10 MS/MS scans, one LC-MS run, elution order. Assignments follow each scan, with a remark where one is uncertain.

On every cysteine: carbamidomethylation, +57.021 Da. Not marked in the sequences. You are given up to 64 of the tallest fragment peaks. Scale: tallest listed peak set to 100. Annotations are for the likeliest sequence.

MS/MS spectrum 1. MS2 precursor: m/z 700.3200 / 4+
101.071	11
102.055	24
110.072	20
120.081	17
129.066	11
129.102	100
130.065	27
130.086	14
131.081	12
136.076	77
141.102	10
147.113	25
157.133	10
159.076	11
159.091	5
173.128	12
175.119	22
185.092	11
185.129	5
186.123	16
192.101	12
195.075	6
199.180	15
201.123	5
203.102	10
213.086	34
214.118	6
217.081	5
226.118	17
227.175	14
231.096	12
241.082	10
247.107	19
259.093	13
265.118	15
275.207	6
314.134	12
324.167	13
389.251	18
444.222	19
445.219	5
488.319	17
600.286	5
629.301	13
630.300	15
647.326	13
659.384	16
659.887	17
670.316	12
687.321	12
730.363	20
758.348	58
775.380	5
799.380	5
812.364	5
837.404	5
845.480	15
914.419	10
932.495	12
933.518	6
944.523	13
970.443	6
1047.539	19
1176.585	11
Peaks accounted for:
101.071	Imm-Q
102.055	Imm-E
129.102	y1-H2O
130.086	y1-NH3
131.081	a2
136.076	Imm-Y
147.113	y1
159.076	b2
159.091	Imm-W
275.207	y2
314.134	internal PDT
389.251	y3
444.222	b4
488.319	y4
600.286	internal ERWQ
630.300	b5
670.316	y12²⁺
730.363	a6
758.348	b6
799.380	y14²⁺
837.404	b7-H2O
845.480	y8
914.419	y16²⁺
970.443	b8
1047.539	y10
1176.585	y11
Best candidate: ASERWQPDTEEEYEDSSGNVVNKK selected as M+1 (90%)

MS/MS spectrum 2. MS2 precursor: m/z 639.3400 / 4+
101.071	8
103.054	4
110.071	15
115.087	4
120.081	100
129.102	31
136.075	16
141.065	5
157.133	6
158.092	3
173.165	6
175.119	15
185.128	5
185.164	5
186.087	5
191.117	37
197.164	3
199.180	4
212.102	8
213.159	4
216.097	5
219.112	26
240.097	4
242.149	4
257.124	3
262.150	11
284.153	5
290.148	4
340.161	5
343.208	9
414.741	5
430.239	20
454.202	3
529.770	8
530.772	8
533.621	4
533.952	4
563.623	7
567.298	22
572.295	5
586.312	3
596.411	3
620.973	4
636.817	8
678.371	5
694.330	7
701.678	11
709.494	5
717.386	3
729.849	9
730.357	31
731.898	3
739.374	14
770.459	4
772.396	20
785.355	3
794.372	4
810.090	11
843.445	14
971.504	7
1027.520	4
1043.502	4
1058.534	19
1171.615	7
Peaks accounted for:
101.071	Imm-Q
110.071	Imm-H
120.081	Imm-F
136.075	Imm-Y
157.133	internal AL-CO
158.092	y1-NH3
175.119	y1
185.128	internal AL
186.087	internal AN
191.117	a2
212.102	internal NP
216.097	internal SQ
219.112	b2
242.149	internal QL
257.124	internal AAN
284.153	y5²⁺
290.148	b3
340.161	internal PNQ
343.208	y3
430.239	y4
454.202	internal NPNQ
529.770	y9²⁺
567.298	y5
586.312	y10²⁺
678.371	y12²⁺
717.386	y19³⁺
730.357	y6
843.445	y7
971.504	y8
1058.534	y9
1171.615	y10
Best candidate: FAANPNQNKNVALLSQLYHSPAR selected as M+1 (85%)

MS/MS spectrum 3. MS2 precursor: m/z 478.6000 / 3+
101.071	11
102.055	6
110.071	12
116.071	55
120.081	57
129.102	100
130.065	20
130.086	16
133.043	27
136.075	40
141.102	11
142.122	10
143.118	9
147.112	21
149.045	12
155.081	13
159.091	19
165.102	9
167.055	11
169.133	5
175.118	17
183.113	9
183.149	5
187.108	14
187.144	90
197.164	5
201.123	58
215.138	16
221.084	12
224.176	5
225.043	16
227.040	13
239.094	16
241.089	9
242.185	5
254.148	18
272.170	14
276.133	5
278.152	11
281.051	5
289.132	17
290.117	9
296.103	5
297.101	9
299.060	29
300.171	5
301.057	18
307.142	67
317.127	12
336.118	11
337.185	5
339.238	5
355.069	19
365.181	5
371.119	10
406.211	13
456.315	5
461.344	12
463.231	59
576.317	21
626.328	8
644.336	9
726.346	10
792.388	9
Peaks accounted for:
129.102	y1-H2O
130.086	y1-NH3
133.043	Imm-C(cam)
147.112	y1
159.091	Imm-W
187.144	a2
215.138	b2
289.132	y2-H2O
290.117	y2-NH3
307.142	y2
317.127	internal GVC
406.211	y3
456.315	b4
463.231	y4
576.317	y5
644.336	b11²⁺
792.388	y7
Best candidate: TIKLWN[Deamidated]TLGVCK (99%)

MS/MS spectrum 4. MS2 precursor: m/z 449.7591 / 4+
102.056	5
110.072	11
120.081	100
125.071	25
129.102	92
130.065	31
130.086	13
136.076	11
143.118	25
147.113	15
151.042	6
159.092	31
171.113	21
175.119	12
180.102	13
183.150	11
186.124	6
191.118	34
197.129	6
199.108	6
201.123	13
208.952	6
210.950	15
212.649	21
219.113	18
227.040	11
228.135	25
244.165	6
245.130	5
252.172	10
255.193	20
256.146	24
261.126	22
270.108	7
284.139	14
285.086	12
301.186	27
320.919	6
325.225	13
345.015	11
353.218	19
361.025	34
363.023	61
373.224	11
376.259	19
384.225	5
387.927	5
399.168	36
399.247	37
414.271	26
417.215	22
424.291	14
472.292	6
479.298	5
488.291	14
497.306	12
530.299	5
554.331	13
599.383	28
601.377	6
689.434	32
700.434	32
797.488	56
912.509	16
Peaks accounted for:
129.102	y1-H2O
130.086	y1-NH3
147.113	y1
159.092	Imm-W
244.165	y2
301.186	y3
384.225	internal PTGK
399.168	internal PWD
399.247	y8²⁺
414.271	y4
424.291	b4-CH4SO
488.291	b4
497.306	internal PTGKI
554.331	internal PTGKIG
599.383	y6
601.377	b5
700.434	y7
797.488	y8
912.509	y9
Best candidate: VKIM[Oxidation]LPWDPTGKIGPK (99%)

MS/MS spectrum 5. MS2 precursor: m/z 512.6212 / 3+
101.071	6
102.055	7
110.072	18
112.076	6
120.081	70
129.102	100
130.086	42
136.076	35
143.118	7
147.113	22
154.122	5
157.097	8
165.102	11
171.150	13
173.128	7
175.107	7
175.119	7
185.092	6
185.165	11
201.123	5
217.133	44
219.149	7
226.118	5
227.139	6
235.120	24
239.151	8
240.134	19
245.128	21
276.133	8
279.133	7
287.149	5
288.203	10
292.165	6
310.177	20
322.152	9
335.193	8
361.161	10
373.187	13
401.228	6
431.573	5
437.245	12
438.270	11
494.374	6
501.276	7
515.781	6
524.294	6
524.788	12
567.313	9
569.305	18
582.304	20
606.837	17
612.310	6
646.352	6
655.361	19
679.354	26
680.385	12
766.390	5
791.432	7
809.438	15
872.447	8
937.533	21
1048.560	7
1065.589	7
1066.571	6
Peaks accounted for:
101.071	Imm-Q
102.055	Imm-E
120.081	Imm-F
129.102	y1-H2O
130.086	y1-NH3
136.076	Imm-Y
147.113	y1
217.133	internal PF-CO
227.139	b2
245.128	internal PF
276.133	internal FQ
292.165	y2-H2O
310.177	y2
373.187	internal PFQ
437.245	y10³⁺
438.270	y3
524.294	y8-H2O²⁺
524.788	y8-NH3²⁺
567.313	y4
606.837	y9²⁺
646.352	y10-H2O²⁺
655.361	y10²⁺
791.432	y6-H2O
809.438	y6
937.533	y7
1048.560	y8-NH3
1065.589	y8
Best candidate: [Acetyl]-ALPFQKELEKYK (99%)

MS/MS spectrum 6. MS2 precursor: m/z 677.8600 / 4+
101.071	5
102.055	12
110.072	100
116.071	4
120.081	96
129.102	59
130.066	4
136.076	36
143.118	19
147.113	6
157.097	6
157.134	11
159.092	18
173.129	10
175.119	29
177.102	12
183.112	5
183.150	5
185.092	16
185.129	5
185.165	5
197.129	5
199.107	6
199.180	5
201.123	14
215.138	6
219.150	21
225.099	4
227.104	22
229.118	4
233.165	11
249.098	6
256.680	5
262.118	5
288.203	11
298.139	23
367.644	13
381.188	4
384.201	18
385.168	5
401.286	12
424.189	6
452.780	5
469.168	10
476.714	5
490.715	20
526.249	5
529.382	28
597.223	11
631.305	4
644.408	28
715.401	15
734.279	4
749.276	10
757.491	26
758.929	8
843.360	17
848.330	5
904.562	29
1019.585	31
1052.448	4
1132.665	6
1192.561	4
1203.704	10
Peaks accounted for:
101.071	Imm-Q
102.055	Imm-E
110.072	Imm-H
120.081	Imm-F
157.097	internal SP-CO
157.134	internal AL-CO
175.119	y1
185.092	internal SP
185.129	internal AL
199.107	internal PE-CO
201.123	internal LD-CO
219.150	a2
225.099	internal HS
227.104	internal PE
229.118	internal LD
256.680	y4-NH3²⁺
288.203	y2
298.139	internal PEA
384.201	b3
385.168	internal SPEA
401.286	y3
452.780	y7²⁺
469.168	internal HSEN[Deamidated]
490.715	b8²⁺
526.249	b14³⁺
529.382	y4
631.305	b11-H2O²⁺
644.408	y5
715.401	y12²⁺
757.491	y6
758.929	y13²⁺
843.360	b7
904.562	y7
1019.585	y8
1132.665	y9
1192.561	b10
1203.704	y10
Best candidate: FVHSEN[Deamidated]QHLVSPEALDFLDKLLR (55%); or FVHSENQ[Deamidated]HLVSPEALDFLDKLLR (40%)
Localization is not certain.

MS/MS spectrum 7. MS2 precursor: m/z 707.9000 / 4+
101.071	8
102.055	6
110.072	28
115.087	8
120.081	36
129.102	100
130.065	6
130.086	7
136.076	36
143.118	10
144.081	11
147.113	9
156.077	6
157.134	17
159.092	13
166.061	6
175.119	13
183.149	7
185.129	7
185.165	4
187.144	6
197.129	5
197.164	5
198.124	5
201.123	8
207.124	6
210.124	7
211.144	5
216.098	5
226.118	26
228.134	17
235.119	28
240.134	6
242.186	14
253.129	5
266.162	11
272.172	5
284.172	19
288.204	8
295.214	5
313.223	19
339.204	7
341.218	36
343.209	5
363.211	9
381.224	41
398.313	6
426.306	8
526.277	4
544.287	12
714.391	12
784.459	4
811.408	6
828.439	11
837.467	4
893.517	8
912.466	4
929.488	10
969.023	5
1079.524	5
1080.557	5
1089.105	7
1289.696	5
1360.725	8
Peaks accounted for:
101.071	Imm-Q
110.072	Imm-H
120.081	Imm-F
129.102	y1-H2O
130.086	y1-NH3
136.076	Imm-Y
147.113	y1
242.186	b2
266.162	y2-H2O
284.172	y2
295.214	b3-H2O
313.223	b3
339.204	internal IPQ
343.209	internal RSV
363.211	y3-H2O
381.224	y3
398.313	a4
426.306	b4
526.277	y4-H2O
544.287	y4
714.391	y6
784.459	b14²⁺
811.408	y7-NH3
828.439	y7
893.517	b16²⁺
912.466	y8-NH3
929.488	y8
1089.105	y19²⁺
Best candidate: IKAIPQLQGYLRSVFALTNGIYPHK selected as M+1 (40%); or IKAIPQLQGYLRSVFALTN[Deamidated]GIYPHK (30%); or IKAIPQ[Deamidated]LQGYLRSVFALTNGIYPHK (10%)

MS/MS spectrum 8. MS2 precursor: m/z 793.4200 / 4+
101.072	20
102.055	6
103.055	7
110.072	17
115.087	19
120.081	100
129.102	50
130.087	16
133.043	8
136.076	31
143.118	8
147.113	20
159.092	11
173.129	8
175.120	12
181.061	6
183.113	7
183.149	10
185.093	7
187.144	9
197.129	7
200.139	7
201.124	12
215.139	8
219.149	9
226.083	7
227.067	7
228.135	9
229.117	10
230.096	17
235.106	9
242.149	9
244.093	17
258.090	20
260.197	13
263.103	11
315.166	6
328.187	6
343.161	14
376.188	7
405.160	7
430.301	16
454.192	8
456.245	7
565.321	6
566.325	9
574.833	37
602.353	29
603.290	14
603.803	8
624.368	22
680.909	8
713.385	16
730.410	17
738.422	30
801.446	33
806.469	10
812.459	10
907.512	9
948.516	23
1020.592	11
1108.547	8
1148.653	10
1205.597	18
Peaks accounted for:
101.072	Imm-Q
110.072	Imm-H
120.081	Imm-F
129.102	y1-H2O
130.087	y1-NH3
133.043	Imm-C(cam)
147.113	y1
159.092	Imm-W
187.144	y3²⁺
197.129	internal LT-H2O
200.139	internal QV-CO
201.124	internal LD-CO
215.139	internal LT
228.135	internal QV
229.117	internal LD
230.096	internal PC-CO
235.106	internal DF-CO
242.149	internal QL
244.093	internal QD
258.090	internal PC
260.197	y2
263.103	internal DF
328.187	internal VLD
343.161	internal VQD
376.188	internal LDF
405.160	internal PCF
430.301	y4
456.245	internal QVLD
565.321	b4
566.325	b4 M+1
574.833	b9²⁺
602.353	y6
624.368	b10²⁺
680.909	b11²⁺
713.385	y7-NH3
730.410	y7
738.422	b12²⁺
801.446	y8
806.469	b6
907.512	b7
948.516	y9
1020.592	b8
1108.547	y10
1148.653	b9
1205.597	y11
Best candidate: KLWHQLTLQVLDFVQDPCFAQGDGLIK selected as M+1 (90%)

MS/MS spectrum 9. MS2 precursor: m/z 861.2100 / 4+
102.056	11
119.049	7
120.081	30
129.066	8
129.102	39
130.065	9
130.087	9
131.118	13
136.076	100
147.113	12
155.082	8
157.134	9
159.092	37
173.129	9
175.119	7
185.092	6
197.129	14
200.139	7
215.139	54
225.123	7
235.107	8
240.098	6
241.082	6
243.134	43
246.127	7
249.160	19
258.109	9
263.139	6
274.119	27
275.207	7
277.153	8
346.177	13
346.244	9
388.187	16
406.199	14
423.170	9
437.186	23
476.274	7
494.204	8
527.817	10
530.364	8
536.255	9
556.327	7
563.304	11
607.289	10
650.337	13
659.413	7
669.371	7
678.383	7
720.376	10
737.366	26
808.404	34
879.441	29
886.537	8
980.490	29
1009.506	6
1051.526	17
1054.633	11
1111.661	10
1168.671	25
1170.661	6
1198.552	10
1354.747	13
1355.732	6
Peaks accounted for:
102.056	a1
129.102	y1-H2O
130.087	y1-NH3
136.076	Imm-Y
147.113	y1
155.082	internal GP
159.092	Imm-W
200.139	internal AK
215.139	a2
225.123	b2-H2O
243.134	b2
249.160	internal LY-CO
275.207	y2
277.153	internal LY
346.244	y3
388.187	b3-H2O
406.199	b3
527.817	y10²⁺
530.364	y5
556.327	y11²⁺
659.413	y6
669.371	y13-NH3²⁺
886.537	y8
1054.633	y10
1111.661	y11
1168.671	y12
1354.747	y13
Best candidate: ELYLEEALQNERDLLGTVWGGPANLEAIAKK selected as M+1 (90%)

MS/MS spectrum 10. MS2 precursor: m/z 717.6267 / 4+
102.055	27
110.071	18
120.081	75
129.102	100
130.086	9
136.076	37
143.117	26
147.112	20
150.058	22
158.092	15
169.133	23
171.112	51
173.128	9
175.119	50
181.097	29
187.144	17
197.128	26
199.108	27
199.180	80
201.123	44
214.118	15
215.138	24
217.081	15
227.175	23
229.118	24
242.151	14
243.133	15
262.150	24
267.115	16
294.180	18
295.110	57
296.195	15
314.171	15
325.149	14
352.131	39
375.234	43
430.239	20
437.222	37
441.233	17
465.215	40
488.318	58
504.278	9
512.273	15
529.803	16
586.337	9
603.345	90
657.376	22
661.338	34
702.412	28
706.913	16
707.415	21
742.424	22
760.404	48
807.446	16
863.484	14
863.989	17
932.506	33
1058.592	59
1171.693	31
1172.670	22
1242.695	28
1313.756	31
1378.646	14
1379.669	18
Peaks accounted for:
102.055	Imm-E
120.081	Imm-F
158.092	y1-NH3
175.119	y1
262.150	y2
267.115	a2
295.110	b2
296.195	internal PVV
352.131	b3
375.234	y3
437.222	a4
465.215	b4
488.318	y4
603.345	y5
661.338	b6
760.404	b7
932.506	y8
Best candidate: M[Oxidation]FGIPVVVAVNAFKTDTESELDLISR (90%)

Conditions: Sampled organism(s): Homo sapiens. The sample: material: primary fibroblasts; treatment: untreated control; extract: nuclear protein fraction; method: LC-MS/MS Q Exactive, data-dependent, label-free. Digestion enzyme: trypsin. Fragmentation by HCD.